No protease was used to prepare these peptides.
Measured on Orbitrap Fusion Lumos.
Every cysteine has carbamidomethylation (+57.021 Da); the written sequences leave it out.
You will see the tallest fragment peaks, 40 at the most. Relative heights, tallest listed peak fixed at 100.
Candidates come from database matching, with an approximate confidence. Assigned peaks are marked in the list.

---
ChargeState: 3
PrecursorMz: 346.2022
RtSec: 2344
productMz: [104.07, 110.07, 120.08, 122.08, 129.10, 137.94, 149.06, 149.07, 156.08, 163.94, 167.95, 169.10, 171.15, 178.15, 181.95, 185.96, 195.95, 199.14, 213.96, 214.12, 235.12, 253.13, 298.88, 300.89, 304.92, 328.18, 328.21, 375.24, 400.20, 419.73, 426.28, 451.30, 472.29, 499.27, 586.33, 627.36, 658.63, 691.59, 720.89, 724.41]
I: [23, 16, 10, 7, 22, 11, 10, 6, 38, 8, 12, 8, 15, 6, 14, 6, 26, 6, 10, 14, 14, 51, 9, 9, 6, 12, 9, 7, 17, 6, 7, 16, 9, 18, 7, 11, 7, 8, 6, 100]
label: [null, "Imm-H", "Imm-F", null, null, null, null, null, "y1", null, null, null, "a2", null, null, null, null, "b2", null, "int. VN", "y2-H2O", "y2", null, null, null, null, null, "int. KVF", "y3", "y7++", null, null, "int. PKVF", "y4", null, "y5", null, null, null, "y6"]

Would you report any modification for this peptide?
The answer is no.

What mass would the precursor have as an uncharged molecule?
The m/z less the proton mass (1.00728), all multiplied by 3, is 1035.585 Da.

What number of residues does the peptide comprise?
The peptide has 9 residues.

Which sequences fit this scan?
VVNPKVFPH [99%]